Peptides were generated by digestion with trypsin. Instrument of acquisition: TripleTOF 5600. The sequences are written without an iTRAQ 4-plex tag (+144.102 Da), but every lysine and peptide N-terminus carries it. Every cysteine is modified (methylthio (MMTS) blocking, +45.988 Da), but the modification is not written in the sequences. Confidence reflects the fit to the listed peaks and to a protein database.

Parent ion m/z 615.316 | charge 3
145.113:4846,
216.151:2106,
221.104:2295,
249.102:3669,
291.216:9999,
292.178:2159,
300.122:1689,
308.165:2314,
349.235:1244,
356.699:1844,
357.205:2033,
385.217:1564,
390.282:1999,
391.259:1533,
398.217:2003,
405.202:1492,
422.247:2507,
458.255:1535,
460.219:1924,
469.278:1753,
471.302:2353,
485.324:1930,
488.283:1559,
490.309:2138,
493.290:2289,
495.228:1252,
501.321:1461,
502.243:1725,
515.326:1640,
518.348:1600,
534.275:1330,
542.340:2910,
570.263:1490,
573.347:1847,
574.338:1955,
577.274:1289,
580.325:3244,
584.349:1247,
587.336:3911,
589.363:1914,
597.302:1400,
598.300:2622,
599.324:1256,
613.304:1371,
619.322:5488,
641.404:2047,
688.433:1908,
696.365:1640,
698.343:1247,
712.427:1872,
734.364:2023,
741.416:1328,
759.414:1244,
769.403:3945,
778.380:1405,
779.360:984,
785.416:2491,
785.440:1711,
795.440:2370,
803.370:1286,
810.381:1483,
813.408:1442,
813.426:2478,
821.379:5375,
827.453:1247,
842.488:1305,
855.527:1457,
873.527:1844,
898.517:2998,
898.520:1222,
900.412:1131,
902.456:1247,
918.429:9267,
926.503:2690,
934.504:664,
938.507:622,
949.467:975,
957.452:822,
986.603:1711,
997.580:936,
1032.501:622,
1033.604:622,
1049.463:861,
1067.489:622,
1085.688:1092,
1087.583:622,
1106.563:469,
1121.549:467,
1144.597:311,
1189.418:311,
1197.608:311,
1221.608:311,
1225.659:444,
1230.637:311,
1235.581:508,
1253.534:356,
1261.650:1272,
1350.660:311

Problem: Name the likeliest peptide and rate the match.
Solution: ARNEPTLPSDMALER
Chance of being right: 0.99
Alternatives: none

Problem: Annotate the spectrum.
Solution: 918.429 -> y8, 619.322 -> y5, 821.379 -> y7, 926.503 -> b7, 598.300 -> b4-NH3, 813.426 -> b6, 308.165 -> b4++, 734.364 -> y6, 398.217 -> b6-H2O++, 356.699 -> b5++, 785.440 -> a6, 488.283 -> y4, 803.370 -> y7-H2O, 898.520 -> a7, 900.412 -> y8-H2O
Probably co-isolated: VLNAVAQVK, 2+, precursor 615.39. Ions: 291.216 -> y1, 390.282 -> y2, 471.302 -> b3, 542.340 -> b4, 641.404 -> b5, 873.527 -> y7, 986.603 -> y8